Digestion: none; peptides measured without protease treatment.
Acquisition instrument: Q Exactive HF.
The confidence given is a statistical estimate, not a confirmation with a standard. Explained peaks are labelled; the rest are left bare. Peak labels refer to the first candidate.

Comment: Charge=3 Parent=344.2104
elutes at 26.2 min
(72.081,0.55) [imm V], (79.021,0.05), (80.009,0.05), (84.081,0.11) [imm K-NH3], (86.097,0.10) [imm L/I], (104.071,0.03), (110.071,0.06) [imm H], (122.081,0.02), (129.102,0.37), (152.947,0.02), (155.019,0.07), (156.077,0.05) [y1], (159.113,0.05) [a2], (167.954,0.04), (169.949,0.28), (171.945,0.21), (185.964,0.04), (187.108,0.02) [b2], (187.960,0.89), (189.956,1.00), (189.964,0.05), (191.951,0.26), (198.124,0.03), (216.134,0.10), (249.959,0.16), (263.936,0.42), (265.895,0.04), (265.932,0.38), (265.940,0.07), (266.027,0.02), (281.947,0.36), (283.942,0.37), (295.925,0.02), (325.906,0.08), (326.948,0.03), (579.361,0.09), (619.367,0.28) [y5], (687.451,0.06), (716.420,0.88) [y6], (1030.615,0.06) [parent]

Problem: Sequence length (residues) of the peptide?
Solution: 9 residues.

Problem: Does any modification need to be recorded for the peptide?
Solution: No modifications to list.

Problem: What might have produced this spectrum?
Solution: VSKPPLRPH (high)